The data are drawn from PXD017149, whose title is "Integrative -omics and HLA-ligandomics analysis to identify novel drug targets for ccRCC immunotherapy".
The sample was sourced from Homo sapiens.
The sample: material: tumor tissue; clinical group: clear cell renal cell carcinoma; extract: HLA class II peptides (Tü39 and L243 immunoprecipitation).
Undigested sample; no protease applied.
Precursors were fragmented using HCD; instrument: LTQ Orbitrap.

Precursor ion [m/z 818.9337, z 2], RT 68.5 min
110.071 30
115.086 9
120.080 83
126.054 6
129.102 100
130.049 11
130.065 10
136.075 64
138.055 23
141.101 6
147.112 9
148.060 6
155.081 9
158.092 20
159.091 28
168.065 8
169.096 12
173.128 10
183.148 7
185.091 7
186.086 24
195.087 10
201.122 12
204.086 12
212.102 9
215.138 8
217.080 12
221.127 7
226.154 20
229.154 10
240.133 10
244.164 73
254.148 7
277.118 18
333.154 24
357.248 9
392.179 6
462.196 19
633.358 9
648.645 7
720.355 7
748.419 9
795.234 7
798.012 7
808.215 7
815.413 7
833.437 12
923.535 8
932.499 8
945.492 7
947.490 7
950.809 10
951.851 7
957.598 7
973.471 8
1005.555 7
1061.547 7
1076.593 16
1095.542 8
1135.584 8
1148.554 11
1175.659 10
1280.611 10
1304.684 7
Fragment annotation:
  147.112 y1
  244.164 y2
  357.248 y3
  748.419 y6
  1005.555 y8
  1076.593 y9
  1175.659 y10
  186.086 b2
  333.154 b3
  462.196 b4
  1280.611 b11
  129.102 y1-H2O
  226.154 y2-H2O
  1148.554 b10-NH3
  158.092 a2
  277.118 internal FE
  392.179 internal YLD
  120.080 immonium F
  136.075 immonium Y
Potential peptides:
* NAFEVAEKYLDIPK - high, 99%
Elemental formula: C76H117N17O23 | Calculated mass: 1635.8508 Da | Mass error: +1.2 ppm | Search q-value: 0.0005 | Neutral mass: 1635.853 Da | Order taken from the database: N1-A2, E7-K8, Y9-D11